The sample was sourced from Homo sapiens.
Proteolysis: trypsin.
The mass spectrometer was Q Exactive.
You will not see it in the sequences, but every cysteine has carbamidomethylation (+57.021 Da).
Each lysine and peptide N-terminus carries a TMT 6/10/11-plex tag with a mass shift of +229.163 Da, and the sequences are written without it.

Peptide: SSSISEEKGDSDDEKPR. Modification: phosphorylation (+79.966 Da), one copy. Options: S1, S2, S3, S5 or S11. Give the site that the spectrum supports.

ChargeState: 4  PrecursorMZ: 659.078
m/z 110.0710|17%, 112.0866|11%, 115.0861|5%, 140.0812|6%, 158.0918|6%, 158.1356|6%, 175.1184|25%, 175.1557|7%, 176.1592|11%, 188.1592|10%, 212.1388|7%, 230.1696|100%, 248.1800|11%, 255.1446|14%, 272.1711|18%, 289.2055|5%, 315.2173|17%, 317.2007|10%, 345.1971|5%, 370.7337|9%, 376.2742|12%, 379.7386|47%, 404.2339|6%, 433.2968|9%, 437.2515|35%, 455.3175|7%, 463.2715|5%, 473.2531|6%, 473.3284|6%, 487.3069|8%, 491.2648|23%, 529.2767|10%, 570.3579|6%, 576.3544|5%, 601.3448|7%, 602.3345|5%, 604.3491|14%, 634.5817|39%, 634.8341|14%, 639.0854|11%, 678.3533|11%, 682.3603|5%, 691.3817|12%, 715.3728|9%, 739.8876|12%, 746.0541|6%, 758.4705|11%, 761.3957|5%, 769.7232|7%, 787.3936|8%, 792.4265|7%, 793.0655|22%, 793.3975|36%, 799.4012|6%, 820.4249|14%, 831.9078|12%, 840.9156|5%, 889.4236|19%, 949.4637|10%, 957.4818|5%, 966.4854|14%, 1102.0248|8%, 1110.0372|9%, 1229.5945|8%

The site turns out to be S11: SSSISEEKGDS[+79.9663]DDEKPR. S11 fits b5 at 691.3817, b10^2+ at 739.8876 and b6 at 820.4249; the alternative, S5, fails to. For b3 at 491.2648, b4 at 604.3491 and b6 at 820.4249, S11 gives a match and placement on S3 gives none. The fragment evidence, b3 at 491.2648, b4 at 604.3491 and b6 at 820.4249, agrees with S11 but not with S2.

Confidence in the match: confident
Peak labels: 175.1184 = y1, 272.1711 = y2, 315.2173 = y3^2+, 758.4705 = y4, 379.7386 = y4^2+, 437.2515 = y5^2+, 317.2007 = b1, 404.2339 = b2, 491.2648 = b3, 604.3491 = b4, 691.3817 = b5, 820.4249 = b6, 949.4637 = b7, 739.8876 = b10^2+, 158.0918 = y1-NH3, 255.1446 = y2-NH3, 370.7337 = y4-H2O^2+, 529.2767 = y7-H3PO4^2+, 1229.5945 = y9-H3PO4, 966.4854 = y13-H3PO4^2+, 473.2531 = b3-H2O, 831.9078 = b12-H3PO4^2+, 889.4236 = b13-H3PO4^2+, 289.2055 = a1, 463.2715 = a3, 576.3544 = a4, 792.4265 = a6, 634.5817 = parent-H3PO4^4+, 455.3175 = internal KP, 487.3069 = internal EK, 602.3345 = internal DEK, 112.0866 = imm(R-NH3), 230.1696 = tag ion, 634.8341 = parent-H3PO4^4+ 13C